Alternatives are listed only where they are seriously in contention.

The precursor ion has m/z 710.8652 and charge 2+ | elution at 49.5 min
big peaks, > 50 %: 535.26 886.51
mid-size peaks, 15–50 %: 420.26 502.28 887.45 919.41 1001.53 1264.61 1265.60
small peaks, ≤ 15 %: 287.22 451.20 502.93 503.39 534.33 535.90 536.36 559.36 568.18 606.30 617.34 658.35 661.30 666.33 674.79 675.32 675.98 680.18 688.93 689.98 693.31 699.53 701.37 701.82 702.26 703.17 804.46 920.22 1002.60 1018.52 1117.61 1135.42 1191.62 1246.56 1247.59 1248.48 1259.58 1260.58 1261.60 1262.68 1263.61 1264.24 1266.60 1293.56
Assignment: [+304.2071]-DDPATDVVER (99%)
Modified residues: a TMTpro tag on the N-terminus
Calculated monoisotopic mass: 1419.7166 Da
Error: -0.5 ppm
Backbone bonds with an ion: 7 of 9
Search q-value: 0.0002
Source protein: Outer membrane stress sensor protease DegS (KY5_2774, A0A291Q840)
Position in protein: 336-345
Annotated peaks: {"b1": 420.26, "y4": 502.28, "b2": 535.26, "a4": 675.32, "precursor-H2O(2+)": 701.82, "b5": 804.46, "y8": 886.51, "y8 13C": 887.45, "b6": 919.41, "b6 13C": 920.22, "y9": 1001.53, "y9 13C": 1002.60, "b7": 1018.52, "b8": 1117.61, "b9": 1246.56, "b9 13C": 1247.59}

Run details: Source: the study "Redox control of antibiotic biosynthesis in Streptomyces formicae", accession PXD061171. The biological material was derived from Streptomyces formicae. Recorded for this sample: material: whole-cell biomass; medium: SFM agar; time: 5 days growth. Digestion enzyme: trypsin. The mass spectrometer used was Orbitrap Eclipse, with CID as the fragmentation method. MS2 resolution: low (0.5 m/z tolerance).